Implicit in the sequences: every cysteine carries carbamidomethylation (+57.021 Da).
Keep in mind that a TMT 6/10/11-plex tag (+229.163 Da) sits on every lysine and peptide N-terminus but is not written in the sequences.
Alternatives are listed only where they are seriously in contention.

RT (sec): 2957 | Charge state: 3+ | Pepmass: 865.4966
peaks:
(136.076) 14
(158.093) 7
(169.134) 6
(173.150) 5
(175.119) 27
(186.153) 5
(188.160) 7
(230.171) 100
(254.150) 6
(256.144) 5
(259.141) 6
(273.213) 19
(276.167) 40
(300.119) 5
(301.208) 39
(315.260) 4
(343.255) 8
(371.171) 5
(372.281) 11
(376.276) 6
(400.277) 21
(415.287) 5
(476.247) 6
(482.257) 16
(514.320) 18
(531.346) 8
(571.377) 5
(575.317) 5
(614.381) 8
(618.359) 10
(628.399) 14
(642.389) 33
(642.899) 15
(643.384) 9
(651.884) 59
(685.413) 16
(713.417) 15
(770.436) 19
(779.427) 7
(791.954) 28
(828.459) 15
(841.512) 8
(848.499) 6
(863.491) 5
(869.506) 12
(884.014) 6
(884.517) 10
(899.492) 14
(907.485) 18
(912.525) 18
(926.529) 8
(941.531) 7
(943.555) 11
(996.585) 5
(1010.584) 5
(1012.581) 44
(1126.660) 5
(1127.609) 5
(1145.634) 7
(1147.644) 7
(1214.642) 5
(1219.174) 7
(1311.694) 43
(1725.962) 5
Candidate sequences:
#1 AVNQAGVGKPSDLAGPVVAETR | 99%
PTMs: only the fixed ones; Elemental formula: C107[13C]8H194N30[15N]2O35; Monoisotopic mass: 2593.4593 Da; Mass error: +3.3 ppm; Explained intensity: 67%; Bond coverage: 18 of 21; Taxon: Mus musculus; Observed mass: 2593.468 Da
Interpreted peaks: 158.09 (y1-NH3), 175.12 (y1), 230.17 (tag ion), 254.15 (internal GPV), 259.14 (y2-NH3), 273.21 (a1), 276.17 (y2), 300.12 (internal PSD), 301.21 (b1), 371.17 (internal NQAG), 372.28 (a2), 400.28 (b2), 415.29 (internal GK), 476.25 (y4), 514.32 (b3), 571.38 (internal GVGK), 575.32 (y5), 713.42 (b5), 770.44 (b6), 791.95 (b12(2+)), 828.46 (y8), 841.51 (a7), 848.50 (b13(2+)), 863.49 (y15(2+)), 869.51 (b7), 884.01 (b14(2+)), 884.52 (b14(2+) iso1), 899.49 (y9), 912.53 (b15(2+)), 926.53 (b8), 941.53 (y17(2+)), 1010.58 (b17(2+)), 1012.58 (y10), 1127.61 (y11), 1147.64 (y21(2+)), 1214.64 (y12), 1311.69 (y13), 1725.96 (y15)

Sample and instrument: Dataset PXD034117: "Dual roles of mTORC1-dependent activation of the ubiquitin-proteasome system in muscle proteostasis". The sample originates from Mus musculus. Recorded for this sample: material: skeletal muscle. The digestion used trypsin. The mass spectrometer was Q Exactive HF.